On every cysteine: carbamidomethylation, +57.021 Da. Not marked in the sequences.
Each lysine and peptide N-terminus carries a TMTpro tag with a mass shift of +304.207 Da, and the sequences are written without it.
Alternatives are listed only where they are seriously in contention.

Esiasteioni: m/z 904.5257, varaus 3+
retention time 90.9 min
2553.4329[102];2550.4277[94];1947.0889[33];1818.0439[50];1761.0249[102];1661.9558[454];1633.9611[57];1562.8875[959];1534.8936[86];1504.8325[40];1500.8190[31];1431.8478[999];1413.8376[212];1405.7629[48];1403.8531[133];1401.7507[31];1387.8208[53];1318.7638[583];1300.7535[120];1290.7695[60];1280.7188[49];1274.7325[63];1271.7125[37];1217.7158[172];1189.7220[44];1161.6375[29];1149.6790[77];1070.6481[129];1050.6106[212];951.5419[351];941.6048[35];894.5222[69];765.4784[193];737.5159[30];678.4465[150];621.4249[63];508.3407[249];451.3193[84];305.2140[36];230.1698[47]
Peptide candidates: {"KGFEFTLMVVGESGLGK": "99%"}
Formula: C106[13C]21H206N22[15N]6O33S; Monoisotopic mass: 2710.5549 Da; Error: +0.1 ppm; Matched intensity: 91%; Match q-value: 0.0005; Residues the ladder does not order: G2-F3
Assigned peaks:
2553.4329[102] ?;2550.4277[94] ?;1947.0889[33] b12;1818.0439[50] b11;1761.0249[102] b10;1661.9558[454] b9;1633.9611[57] a9;1562.8875[959] b8;1534.8936[86] a8;1504.8325[40] ?;1500.8190[31] ?;1431.8478[999] b7;1413.8376[212] b7-H2O;1405.7629[48] ?;1403.8531[133] a7;1401.7507[31] ?;1387.8208[53] ?;1318.7638[583] b6;1300.7535[120] b6-H2O;1290.7695[60] a6;1280.7188[49] y10;1274.7325[63] ?;1271.7125[37] ?;1217.7158[172] b5;1189.7220[44] a5;1161.6375[29] ?;1149.6790[77] y9;1070.6481[129] b4;1050.6106[212] y8;951.5419[351] y7;941.6048[35] b3;894.5222[69] y6;765.4784[193] y5;737.5159[30] b1;678.4465[150] y4;621.4249[63] y3;508.3407[249] y2;451.3193[84] y1;305.2140[36] whole tag;230.1698[47] ?

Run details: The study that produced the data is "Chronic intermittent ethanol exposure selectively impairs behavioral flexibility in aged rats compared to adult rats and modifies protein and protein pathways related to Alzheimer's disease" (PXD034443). Sample source (organism): Rattus norvegicus. For digestion, trypsin was used. Instrument used: Q Exactive HF.